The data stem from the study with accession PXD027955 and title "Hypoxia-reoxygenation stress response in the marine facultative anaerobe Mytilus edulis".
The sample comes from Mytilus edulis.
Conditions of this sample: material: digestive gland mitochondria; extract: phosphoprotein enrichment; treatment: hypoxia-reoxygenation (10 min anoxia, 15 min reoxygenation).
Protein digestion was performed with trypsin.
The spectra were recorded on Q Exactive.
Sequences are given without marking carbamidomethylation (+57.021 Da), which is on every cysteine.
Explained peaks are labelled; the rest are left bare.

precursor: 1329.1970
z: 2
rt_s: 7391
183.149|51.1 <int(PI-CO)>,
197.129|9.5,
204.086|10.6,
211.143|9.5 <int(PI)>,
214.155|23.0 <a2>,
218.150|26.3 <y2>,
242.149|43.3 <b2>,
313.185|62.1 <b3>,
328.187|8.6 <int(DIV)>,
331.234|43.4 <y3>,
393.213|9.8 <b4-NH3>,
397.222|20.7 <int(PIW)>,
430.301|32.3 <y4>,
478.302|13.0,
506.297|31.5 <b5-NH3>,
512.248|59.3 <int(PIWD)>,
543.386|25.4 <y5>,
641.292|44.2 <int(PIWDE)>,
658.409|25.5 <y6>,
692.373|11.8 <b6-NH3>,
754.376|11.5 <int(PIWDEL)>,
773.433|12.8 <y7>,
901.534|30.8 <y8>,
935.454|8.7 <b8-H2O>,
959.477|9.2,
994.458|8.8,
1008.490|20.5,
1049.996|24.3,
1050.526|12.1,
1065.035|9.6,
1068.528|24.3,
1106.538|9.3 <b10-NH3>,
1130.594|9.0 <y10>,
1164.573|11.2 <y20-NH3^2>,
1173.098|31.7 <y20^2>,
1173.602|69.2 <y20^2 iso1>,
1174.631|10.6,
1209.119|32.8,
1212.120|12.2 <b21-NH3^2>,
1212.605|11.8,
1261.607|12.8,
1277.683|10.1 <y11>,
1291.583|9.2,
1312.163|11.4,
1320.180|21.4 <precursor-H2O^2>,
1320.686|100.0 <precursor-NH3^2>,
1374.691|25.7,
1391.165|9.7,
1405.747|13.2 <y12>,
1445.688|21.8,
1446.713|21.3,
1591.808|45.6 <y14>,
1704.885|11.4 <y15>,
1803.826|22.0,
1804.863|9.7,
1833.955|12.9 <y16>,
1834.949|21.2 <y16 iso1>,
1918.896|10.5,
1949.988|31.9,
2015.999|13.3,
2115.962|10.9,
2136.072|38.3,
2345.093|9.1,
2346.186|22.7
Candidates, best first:
1. QLAPIWDELGEKFNDKDDIVIAK (prob. 99%)
Mods: none; Molecular formula: C121H189N29O38; Theoretical neutral mass: 2656.3748 Da; Precursor error: +1.7 ppm; Share of listed intensity explained: 67%; Bond coverage: 15 of 22; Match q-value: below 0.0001; Taxon: Mytilus edulis; Precursor neutral mass: 2656.379 Da